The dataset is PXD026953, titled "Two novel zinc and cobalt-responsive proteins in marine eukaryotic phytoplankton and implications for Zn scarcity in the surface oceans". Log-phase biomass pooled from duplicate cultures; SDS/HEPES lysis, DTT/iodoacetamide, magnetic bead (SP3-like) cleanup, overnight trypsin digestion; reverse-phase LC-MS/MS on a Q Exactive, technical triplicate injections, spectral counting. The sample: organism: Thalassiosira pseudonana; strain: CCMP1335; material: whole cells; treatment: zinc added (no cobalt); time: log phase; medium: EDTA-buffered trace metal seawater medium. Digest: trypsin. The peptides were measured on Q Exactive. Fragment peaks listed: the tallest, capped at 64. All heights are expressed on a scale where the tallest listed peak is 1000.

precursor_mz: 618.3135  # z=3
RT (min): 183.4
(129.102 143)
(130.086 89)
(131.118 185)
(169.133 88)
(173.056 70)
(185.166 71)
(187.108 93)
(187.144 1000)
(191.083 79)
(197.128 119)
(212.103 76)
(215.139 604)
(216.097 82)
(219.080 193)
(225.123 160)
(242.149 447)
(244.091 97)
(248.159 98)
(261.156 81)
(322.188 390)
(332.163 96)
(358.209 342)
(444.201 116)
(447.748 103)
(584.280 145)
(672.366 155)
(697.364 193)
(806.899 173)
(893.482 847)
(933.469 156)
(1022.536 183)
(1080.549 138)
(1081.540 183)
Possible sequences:
#1 IQSMLAEFFNGKEPNK, 90%
Modifications: none | Elemental formula: C83H129N21O25S | Calculated monoisotopic mass: 1851.9189 Da | Precursor mass error: -0.1 ppm | Matched intensity: 29% | Bond coverage: 7 of 15 | Source protein: Heat shock protein 70 (hsp70, B8C635) | Position in protein: 348-363 | Order taken from the database: I1-Q2, S3-M4, L5-E7, F9-N10, G11-E13, N15-K16
Interpreted peaks: {"y2 +NK": 261.156, "y3 +P": 358.209, "y6 +GKE": 672.366, "y8 +FN": 933.469, "y9 +F": 1080.549, "y12 2+ +LAE": 697.364, "b2 +IQ": 242.149, "y1-H2O": 129.102, "y1-NH3": 130.086, "b2-NH3": 225.123, "internal-SML": 332.163}